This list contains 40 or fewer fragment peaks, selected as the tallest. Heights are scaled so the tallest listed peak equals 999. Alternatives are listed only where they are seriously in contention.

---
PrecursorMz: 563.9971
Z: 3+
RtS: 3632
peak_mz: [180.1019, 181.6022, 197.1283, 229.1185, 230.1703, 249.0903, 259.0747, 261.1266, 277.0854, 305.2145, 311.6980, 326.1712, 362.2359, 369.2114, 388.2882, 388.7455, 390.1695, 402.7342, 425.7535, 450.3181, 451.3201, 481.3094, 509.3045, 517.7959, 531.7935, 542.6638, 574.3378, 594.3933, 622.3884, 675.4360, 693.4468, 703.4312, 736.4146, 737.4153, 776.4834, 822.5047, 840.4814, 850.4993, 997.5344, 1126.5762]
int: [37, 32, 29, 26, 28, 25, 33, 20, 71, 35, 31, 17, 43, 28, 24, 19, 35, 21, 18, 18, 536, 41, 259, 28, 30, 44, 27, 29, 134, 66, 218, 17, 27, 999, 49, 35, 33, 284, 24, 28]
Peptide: (+304.21)-GFIDLM(+15.99)ELK(+304.21), 90%; else (+304.21)-GFLDIM(+15.99)EIK(+304.21), 5%
PTMs: a TMTpro tag on the N-terminus, oxidation on M6 and a TMTpro tag on K9
Calculated monoisotopic mass: 1688.9668 Da
Precursor error: +1.6 ppm
Explained intensity: 88%
Backbone bonds with an ion: 8 of 8
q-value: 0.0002
Identified fragments (top candidate): 737.42 (b4), 451.32 (y1), 850.50 (b5), 509.30 (b2), 693.45 (y3), 622.39 (b3), 277.09 (internal-M(+15.99)E), 675.44 (y3-18), 776.48 (y4-64), 542.66 (prec-64(3+)), 362.24 (b1), 481.31 (a2), 305.21 (whole tag), 390.17 (internal-LM(+15.99)E), 822.50 (a5), 259.07 (internal-M(+15.99)E-18), 840.48 (y4), 594.39 (a3), 1126.58 (b7), 229.12 (internal-ID), 249.09 (internal-M(+15.99)E-28), 997.53 (b6), 261.13 (internal-LM(+15.99))

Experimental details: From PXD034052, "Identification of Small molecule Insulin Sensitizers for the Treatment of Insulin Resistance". The sample under study is from Mus musculus. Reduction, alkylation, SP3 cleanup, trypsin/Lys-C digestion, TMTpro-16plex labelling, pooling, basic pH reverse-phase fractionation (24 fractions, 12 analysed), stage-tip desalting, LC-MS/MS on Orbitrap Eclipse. Recorded for this sample: multiplex: pooled TMTpro-16plex channels of mixed experimental conditions. Digest: trypsin. Acquisition details: instrument Orbitrap Eclipse, fragmentation HCD.